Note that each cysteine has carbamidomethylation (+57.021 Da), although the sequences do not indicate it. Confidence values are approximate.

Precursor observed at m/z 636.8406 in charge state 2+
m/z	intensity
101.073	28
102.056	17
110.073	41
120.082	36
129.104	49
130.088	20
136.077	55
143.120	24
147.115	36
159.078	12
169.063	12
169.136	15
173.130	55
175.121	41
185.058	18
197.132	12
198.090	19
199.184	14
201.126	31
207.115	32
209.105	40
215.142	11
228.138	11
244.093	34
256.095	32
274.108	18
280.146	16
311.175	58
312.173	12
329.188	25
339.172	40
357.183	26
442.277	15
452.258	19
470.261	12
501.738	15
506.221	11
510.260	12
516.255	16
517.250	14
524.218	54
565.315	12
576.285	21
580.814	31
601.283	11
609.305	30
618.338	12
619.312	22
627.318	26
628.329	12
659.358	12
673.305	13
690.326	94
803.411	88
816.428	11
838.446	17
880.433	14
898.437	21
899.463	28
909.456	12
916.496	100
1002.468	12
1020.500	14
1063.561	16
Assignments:
175.121,y1
576.285,y5
690.326,y6
803.411,y7
916.496,y8
244.093,b3
357.183,b4
899.463,y8-NH3
169.063,b2-H2O
339.172,b4-H2O
452.258,b5-H2O
102.056,a1
159.078,a2
329.188,a4
628.329,precursor-NH3 2+
228.138,GGI internal
101.073,Q immonium
Best candidate: EGGILINSQGER
Reliability: 0.90
Matched intensity: 36%; Bond coverage: 6 of 11; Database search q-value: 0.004; Observed mass: 1271.667 Da; Termini: one end was not made by the enzyme; Order not fixed by the main ion series: E1-G3, S8-E11

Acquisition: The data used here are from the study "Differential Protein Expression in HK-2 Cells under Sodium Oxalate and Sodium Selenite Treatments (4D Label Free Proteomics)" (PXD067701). Biological source: Homo sapiens. Sample details: strain: HK-2; material: cells; treatment: sodium oxalate. The proteins underwent trypsin digestion. Spectra were acquired by HCD fragmentation; the instrument was Q Exactive.